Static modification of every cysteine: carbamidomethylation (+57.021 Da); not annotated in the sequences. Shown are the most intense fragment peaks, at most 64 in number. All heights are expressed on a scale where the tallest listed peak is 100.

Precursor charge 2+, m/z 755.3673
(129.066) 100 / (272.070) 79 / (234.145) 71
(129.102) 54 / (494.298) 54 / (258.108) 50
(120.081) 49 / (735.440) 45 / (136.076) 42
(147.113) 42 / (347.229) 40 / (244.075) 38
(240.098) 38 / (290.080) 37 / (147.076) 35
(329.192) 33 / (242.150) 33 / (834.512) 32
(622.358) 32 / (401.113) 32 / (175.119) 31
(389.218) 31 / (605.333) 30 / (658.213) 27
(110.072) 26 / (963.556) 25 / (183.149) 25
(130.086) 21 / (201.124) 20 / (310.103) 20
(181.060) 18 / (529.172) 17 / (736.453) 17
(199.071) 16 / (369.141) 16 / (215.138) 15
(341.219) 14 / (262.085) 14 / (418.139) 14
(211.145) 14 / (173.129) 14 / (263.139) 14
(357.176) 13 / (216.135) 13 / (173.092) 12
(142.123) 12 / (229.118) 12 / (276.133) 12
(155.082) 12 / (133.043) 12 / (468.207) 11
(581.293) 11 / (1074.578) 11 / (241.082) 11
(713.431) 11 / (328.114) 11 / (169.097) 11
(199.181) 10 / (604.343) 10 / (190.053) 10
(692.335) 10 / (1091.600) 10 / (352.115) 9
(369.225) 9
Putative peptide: ECEQEVIQFLSK
Estimated confidence: low, 50%
Not ruled out: ECEQEVIQFISK, low, 50%
Precursor neutral mass: 1508.720 Da
Labelled peaks (first sequence):
immonium F	120.081
y1-H2O+	129.102
y1-NH3+	130.086
immonium C(cam)	133.043
y1+	147.113
int LS-CO	173.129
int LS	201.124
y2-H2O+	216.135
int EV	229.118
y2+	234.145
int EQ-H2O	240.098
int IQ	242.150
int EQ	258.108
a2+	262.085
b2-H2O+	272.070
int QF	276.133
b2+	290.080
int VIQ	341.219
y3+	347.229
int QEV	357.176
int IQF	389.218
b3-H2O+	401.113
int CEQ	418.139
y4+	494.298
b4-H2O+	529.172
y5-H2O+	604.343
y5-NH3+	605.333
y5+	622.358
b5-H2O+	658.213
y6+	735.440
y7+	834.512
y8+	963.556
y9-NH3+	1074.578
y9+	1091.600

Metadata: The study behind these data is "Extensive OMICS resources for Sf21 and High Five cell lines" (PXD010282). The study's record names Spodoptera frugiperda and Trichoplusia ni. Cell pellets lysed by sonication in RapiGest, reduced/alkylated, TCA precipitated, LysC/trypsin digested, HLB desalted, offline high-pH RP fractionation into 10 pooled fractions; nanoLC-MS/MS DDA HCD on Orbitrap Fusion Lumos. Experimental condition: strain: Sf21; material: cells; extract: tryptic peptides, high pH reversed-phase prefractionated; method: MaxQuant Andromeda peak list, HCD FTMS. Protein cleavage by trypsin. Note that fragments of known charge are reported as if singly charged.